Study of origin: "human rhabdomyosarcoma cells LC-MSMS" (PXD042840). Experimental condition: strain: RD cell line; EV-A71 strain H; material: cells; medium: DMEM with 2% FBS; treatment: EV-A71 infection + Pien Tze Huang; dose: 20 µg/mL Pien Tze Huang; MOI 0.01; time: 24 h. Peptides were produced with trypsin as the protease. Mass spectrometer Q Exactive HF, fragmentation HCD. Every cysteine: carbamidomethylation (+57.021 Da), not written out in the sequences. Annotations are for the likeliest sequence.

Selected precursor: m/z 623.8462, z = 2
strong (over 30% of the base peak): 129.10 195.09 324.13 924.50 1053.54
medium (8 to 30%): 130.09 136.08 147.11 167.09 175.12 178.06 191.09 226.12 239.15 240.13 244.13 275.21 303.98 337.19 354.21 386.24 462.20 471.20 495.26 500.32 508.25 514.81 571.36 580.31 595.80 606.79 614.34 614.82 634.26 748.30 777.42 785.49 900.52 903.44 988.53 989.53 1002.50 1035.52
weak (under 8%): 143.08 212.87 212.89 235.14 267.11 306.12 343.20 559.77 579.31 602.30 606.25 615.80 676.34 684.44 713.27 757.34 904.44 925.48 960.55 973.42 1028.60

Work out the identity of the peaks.
129.10	y1-H2O
130.09	y1-NH3
147.11	y1
191.09	a2
386.24	y4
462.20	b4
514.81	y10++
571.36	y6
676.34	b6
684.44	y7
785.49	y8
900.52	y9
1028.60	y10

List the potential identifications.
{"SMKDTLGKPAAK": "99%"}
Further peaks fit a co-eluting peptide: GHEFYNPQKK, 2+, precursor 624.31. Ions: b2 195.09, y2 275.21, b3 324.13, b4 471.20, y4 500.32, b5 634.26, b6 748.30, y6 777.42, y7 924.50, b8 973.42, y8 1053.54